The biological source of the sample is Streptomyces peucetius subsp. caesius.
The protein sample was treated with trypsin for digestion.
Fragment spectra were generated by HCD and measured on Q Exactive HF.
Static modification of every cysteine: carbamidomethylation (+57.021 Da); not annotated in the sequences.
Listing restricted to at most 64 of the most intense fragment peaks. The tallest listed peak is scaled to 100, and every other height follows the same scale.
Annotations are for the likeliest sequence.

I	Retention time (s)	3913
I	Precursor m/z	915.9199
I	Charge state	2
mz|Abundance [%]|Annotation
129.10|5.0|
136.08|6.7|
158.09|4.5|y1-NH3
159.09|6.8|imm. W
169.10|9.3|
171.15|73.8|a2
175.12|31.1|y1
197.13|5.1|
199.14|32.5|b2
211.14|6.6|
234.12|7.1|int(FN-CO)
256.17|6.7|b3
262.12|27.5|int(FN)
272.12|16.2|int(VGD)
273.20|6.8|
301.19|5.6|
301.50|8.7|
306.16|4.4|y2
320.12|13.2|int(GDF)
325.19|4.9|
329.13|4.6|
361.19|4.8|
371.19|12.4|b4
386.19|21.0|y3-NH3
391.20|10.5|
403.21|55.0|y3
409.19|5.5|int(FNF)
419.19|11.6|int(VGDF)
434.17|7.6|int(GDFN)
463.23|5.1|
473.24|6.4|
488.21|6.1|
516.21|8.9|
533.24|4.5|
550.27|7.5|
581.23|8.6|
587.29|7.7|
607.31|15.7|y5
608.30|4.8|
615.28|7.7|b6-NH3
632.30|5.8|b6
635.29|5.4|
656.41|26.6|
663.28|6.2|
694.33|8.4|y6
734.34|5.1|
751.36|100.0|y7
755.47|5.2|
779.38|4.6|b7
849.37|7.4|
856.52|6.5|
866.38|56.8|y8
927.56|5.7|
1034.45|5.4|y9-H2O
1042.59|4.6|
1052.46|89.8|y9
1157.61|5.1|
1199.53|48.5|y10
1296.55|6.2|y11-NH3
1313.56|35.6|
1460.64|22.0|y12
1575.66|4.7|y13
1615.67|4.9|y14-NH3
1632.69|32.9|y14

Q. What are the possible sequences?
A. VVGDFNFWDGSGFPMR (0.99)
Looks chimeric with: TEGLDVYAPCALGGALNDATVPVLTAR (3+, m/z 915.47): y6 656.41; y7 755.47; y8 856.52; y9 927.56; y10 1042.59